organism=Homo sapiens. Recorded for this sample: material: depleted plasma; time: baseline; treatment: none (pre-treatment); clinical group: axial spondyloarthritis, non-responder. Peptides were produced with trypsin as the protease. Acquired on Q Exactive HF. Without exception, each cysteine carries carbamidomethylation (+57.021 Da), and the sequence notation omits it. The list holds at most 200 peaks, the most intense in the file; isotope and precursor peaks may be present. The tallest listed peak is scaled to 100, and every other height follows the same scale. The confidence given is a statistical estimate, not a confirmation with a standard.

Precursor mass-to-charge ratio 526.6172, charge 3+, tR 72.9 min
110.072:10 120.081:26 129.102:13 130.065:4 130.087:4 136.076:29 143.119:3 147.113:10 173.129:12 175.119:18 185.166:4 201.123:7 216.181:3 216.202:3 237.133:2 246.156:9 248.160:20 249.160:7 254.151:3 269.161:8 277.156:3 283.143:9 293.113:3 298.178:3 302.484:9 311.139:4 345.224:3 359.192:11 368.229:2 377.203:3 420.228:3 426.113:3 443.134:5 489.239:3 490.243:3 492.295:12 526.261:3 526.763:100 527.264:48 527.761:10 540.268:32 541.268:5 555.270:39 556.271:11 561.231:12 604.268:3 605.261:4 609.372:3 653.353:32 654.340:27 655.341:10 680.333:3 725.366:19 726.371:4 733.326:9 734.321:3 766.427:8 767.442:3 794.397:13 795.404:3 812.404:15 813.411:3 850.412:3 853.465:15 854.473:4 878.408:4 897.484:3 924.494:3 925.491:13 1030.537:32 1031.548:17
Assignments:
147.11: y(1) +K
248.16: y(2) +T
377.20: y(3) +E
540.27: y(4) +Y
653.35: y(5) +I
766.43: y(6) +L
853.47: y(7) +S
924.49: y(8) +A
555.27: b(4)
654.34: b(5) +V
725.37: b(6) +A
812.40: b(7) +S
925.49: b(8) +L
129.10: y(1)-H2O
130.09: y(1)-NH3
359.19: y(3)-H2O
237.13: b(2)-NH3
794.40: b(7)-H2O
173.13: internal-SL-CO
201.12: internal-SL
249.16: internal-IY-CO
277.16: internal-IY
293.11: internal-YE
136.08: immonium Y
541.27: y(4) isotope
556.27: b(4) isotope
655.34: b(5) isotope
726.37: b(6) isotope
795.40: b(7)-H2O isotope
813.41: b(7) isotope
854.47: y(7) isotope
Shortlist:
  RPWN[Deamidated]VASLIYETK	95%
Chemical formula: C73H112N18O21
Error: +3.1 ppm